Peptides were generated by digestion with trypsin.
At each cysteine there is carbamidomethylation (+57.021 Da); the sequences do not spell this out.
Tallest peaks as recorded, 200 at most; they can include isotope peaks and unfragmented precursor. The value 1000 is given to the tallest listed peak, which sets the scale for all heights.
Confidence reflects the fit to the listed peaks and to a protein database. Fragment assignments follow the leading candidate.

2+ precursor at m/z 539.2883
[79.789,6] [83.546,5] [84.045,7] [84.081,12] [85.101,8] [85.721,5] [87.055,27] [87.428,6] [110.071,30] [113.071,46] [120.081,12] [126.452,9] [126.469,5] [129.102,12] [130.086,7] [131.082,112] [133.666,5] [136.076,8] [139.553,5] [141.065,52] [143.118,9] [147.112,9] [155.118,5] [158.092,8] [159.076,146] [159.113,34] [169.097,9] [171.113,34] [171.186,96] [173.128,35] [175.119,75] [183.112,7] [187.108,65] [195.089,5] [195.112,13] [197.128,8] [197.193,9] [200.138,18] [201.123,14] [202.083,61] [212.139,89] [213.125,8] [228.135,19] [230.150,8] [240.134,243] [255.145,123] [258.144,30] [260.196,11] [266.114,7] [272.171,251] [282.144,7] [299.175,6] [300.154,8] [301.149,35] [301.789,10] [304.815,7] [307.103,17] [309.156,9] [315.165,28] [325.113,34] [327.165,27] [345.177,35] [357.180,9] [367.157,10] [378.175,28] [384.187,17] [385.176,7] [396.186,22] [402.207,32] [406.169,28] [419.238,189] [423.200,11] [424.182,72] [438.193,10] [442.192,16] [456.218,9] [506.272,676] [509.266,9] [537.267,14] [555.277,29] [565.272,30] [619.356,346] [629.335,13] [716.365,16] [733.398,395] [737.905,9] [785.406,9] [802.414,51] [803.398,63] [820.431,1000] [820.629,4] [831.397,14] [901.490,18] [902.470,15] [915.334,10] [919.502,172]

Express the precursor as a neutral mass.
From (m/z − 1.00728) × 2 we get 1076.562 Da.

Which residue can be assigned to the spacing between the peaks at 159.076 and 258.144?
The distance between the peaks is 99.068, which fits the residue mass of valine (V), 99.068.

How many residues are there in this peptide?
Residue count: 10.

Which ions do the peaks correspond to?
N immonium 87.055
F immonium 120.081
a2 131.082
b2-H2O 141.065
y1-NH3 158.092
b2 159.076
internal VS-CO 159.113
internal VS-H2O 169.097
internal TV-CO 173.128
y1 175.119
internal TV-H2O 183.112
internal VS 187.108
internal NL-CO 200.138
internal TV 201.123
internal SN 202.083
internal NL 228.135
a3 230.150
b3-H2O 240.134
y2-NH3 255.145
b3 258.144
y2 272.171
internal VSN 301.149
internal SNL 315.165
b4-H2O 327.165
b4 345.177
y3 419.238
b5-NH3 442.192
y4 506.272
b6-NH3 555.277
y5 619.356
y6 733.398
y7-H2O 802.414
y7-NH3 803.398
y7 820.431
y8-H2O 901.490
y8-NH3 902.470
y8 919.502

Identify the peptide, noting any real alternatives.
GTVSNLSFPR (confidence 99%)

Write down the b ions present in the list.
b2, b3 and b4.

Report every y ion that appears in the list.
y1, y2, y3, y4, y5, y6, y7 and y8.